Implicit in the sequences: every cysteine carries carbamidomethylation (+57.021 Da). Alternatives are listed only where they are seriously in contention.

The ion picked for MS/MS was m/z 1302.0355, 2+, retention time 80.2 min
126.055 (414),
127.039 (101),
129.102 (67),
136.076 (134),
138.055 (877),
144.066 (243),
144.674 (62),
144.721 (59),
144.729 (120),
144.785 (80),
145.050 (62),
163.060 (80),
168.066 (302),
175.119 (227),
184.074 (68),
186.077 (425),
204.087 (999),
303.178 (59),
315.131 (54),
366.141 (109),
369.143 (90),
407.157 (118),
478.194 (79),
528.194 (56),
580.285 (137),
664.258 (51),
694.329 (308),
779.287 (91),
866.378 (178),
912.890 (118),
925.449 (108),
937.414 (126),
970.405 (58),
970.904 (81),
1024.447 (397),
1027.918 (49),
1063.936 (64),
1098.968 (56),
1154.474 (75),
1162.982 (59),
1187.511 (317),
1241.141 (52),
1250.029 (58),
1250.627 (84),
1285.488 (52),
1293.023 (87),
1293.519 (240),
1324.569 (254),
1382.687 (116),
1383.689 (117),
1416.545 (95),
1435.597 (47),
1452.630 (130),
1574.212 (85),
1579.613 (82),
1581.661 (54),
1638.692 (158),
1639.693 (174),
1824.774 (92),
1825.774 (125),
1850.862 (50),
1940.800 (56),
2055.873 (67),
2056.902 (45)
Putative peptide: YDQAADDWGEQHYSAGDNNYQR
Conf.: secure
Formula: C110H147N33O42
Calculated mass: 2602.0381 Da
Precursor mass error: +7.0 ppm
Share of listed intensity explained: 45%
Backbone bonds with an ion: 18 of 21
Source protein: Sorting nexin (101740506, A0A8R2G958)
Location: 77-98
Observed mass: 2602.056 Da
Order not fixed by the main ion series: Y1-D2, G16-D17, N19-Y20
Ion assignments:
1024.447	y9
1187.511	y10
694.329	y5
1324.569	y11
1293.519	precursor-17^2+
175.119	y1
866.378	y7
1639.693	y14 isotope
1638.692	y14
580.285	y4
136.076	Imm-Y
1452.630	y12
937.414	y8
1825.774	y15 isotope
912.890	y15^2+
407.157	b3
1416.545	b12
1824.774	y15
779.287	b7
1293.023	precursor-18^2+
1579.613	b13
970.904	y16^2+ isotope
478.194	b4
1154.474	y20-17^2+
1162.982	y20^2+
303.178	y2
970.405	y16^2+
315.131	int(DQA)
1581.661	y13
664.258	b6
1027.918	y17^2+
1435.597	y12-17

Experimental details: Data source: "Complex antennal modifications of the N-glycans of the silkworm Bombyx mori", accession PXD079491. Sample from Bombyx mori. The sample: extract: HILIC glycopeptide enrichment, trypsin in-solution digest. Proteins were cut into peptides with trypsin. Acquisition: HCD on Q Exactive HF.